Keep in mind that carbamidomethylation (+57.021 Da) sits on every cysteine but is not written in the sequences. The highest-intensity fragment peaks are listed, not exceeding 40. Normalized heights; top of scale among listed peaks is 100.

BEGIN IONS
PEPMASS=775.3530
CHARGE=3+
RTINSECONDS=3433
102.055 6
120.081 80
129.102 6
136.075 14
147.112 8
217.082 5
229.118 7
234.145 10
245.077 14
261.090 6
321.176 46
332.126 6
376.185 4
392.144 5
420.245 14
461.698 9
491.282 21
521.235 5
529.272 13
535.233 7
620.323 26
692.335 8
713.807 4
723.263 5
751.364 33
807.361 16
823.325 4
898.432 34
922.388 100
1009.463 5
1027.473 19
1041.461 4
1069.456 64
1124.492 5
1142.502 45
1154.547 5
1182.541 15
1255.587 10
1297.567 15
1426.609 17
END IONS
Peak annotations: 147.112: y1; 234.145: y2; 321.176: y3; 420.245: y4; 491.282: y5; 620.323: y6; 751.364: y7; 376.185: y7 2+; 898.432: y8; 1027.473: y9; 1142.502: y10; 1255.587: y11; 529.272: b5; 692.335: b6; 807.361: b7; 922.388: b8; 461.698: b8 2+; 1069.456: b9; 535.233: b9 2+; 1182.541: b10; 1297.567: b11; 1426.609: b12; 713.807: b12 2+; 129.102: y1-H2O; 1009.463: y9-H2O; 1124.492: y10-H2O; 120.081: b2-NH3 2+; 1041.461: a9; 1154.547: a10; 217.082: int(SE); 229.118: int(LD); 245.077: int(DE); 261.090: int(ME); 332.126: int(MEA); 392.144: int(DEF); 102.055: Imm-E; 136.075: Imm-Y
Shortlist: {"VRGSEYDDFLDEFMEAVSSK": 0.99}
Mods: none; Elemental formula: C101H150N24O37S; Calculated mass: 2323.0314 Da; Precursor error: +2.5 ppm; Intensity explained: 98%; Bond coverage: 15 of 19; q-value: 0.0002; Protein match: NADP-dependent malic enzyme (ME1, P48163); Residues: 216-235; Taxon: Homo sapiens; Residues whose order the peaks leave open: V1-E5

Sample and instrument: Derived from Homo sapiens. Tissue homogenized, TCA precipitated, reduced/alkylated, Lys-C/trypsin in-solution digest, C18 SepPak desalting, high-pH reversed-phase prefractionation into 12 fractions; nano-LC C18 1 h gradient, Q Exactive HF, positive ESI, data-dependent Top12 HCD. The sample: material: right atrium biopsy; clinical group: mitral valve regurgitation; fraction: 9. Digestion enzyme: trypsin. The technique used to fragment the peptides was HCD.